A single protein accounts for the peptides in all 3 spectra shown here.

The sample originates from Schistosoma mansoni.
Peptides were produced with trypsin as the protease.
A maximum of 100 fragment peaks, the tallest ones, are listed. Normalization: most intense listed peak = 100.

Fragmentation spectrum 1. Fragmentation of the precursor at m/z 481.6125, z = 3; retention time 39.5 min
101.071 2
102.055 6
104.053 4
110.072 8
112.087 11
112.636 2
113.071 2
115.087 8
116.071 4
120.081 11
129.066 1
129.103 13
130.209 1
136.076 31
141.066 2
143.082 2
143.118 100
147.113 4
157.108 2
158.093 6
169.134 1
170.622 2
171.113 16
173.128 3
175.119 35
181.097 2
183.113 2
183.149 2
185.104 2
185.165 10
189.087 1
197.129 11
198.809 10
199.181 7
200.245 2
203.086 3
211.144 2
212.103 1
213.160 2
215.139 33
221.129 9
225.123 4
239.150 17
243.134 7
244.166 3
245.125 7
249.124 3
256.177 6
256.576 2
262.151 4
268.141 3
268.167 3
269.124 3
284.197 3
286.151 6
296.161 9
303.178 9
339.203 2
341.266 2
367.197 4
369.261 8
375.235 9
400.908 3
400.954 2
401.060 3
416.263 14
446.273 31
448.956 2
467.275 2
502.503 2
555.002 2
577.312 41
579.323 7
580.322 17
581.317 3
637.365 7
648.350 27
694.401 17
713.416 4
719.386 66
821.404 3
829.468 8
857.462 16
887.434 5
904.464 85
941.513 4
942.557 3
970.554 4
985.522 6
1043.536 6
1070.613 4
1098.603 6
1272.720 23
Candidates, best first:
#1 GLIVRPNNYIQR 99%
Peaks accounted for:
101.071,Imm-Q
112.087,Imm-R-NH3
136.076,Imm-Y
143.118,a2
157.108,y1-H2O
158.093,y1-NH3
171.113,b2
175.119,y1
284.197,b3
286.151,y2-NH3
303.178,y2
369.261,internal IVR
416.263,y3
467.275,internal VRPN
579.323,y4
580.322,y9^2+
887.434,y7-NH3
904.464,y7
1043.536,y8-NH3
1272.720,y10
Probable co-eluting peptide: ELAAMAISR, 2+, precursor 481.26. Ions: b2 243.134, y2 262.151, y3 375.235, y4 446.273, y5 577.312, y6 648.350, y7 719.386

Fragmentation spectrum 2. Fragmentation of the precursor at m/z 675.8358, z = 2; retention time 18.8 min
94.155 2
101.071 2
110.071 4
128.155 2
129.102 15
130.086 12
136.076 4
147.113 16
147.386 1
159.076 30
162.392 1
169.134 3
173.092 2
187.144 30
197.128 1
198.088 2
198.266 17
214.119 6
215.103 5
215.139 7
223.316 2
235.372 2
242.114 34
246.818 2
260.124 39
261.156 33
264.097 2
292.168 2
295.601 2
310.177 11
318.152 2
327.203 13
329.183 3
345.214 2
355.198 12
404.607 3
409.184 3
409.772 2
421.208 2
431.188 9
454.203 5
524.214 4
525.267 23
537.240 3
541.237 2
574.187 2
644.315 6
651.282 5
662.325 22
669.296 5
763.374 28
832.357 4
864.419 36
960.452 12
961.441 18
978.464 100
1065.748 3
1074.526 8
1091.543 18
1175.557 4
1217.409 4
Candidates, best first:
#1 SATINTTHSQYK 99%
Peaks accounted for:
101.071,Imm-Q
110.071,Imm-H
129.102,y1-H2O
130.086,y1-NH3
136.076,Imm-Y
147.113,y1
159.076,b2
173.092,internal AT
187.144,internal TI-CO
197.128,internal TI-H2O
215.139,internal TI
242.114,b3-H2O
260.124,b3
292.168,y2-H2O
310.177,y2
329.183,internal TIN
355.198,b4-H2O
421.208,y3-NH3
454.203,internal NTTH
525.267,y4
644.315,y5-H2O
662.325,y5
763.374,y6
864.419,y7
960.452,y8-H2O
961.441,y8-NH3
978.464,y8
1074.526,y9-NH3
1091.543,y9

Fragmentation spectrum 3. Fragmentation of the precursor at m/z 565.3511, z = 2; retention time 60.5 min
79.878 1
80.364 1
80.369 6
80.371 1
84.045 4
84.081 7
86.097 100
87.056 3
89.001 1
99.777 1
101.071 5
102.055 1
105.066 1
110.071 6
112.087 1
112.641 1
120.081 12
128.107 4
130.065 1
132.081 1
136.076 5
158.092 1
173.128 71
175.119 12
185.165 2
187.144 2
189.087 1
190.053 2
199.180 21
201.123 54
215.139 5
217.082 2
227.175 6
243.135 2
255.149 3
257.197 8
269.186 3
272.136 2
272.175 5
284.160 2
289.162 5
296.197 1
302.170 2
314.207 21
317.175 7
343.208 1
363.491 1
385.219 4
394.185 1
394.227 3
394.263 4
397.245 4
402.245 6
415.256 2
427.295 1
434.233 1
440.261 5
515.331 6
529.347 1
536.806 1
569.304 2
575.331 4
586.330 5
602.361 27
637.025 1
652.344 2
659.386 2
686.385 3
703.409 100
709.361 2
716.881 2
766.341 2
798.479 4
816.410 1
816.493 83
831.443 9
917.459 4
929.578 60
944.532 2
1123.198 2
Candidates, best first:
#1 SIIITSLLNR 99%
Peaks accounted for:
86.097,Imm-L/I
87.056,Imm-N
112.087,Imm-R-NH3
158.092,y1-NH3
173.128,a2
175.119,y1
187.144,internal IT-CO
189.087,internal TS
199.180,internal II-CO
201.123,b2
215.139,internal IT
227.175,internal II
272.136,y2-NH3
284.160,internal ITS-H2O
289.162,y2
296.197,b3-H2O
302.170,internal ITS
314.207,b3
385.219,y3-NH3
402.245,y3
415.256,internal IITS
427.295,b4
515.331,y4
602.361,y5
686.385,y6-NH3
703.409,y6
798.479,y7-H2O
816.493,y7
929.578,y8

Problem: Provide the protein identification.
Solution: B41 domain-containing protein (A0A3Q0KHF0).

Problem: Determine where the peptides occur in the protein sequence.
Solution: SATINTTHSQYK (191-202), GLIVRPNNYIQR (305-316), SIIITSLLNR (820-829).

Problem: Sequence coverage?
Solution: 34 of 1142 residues, which is 3%.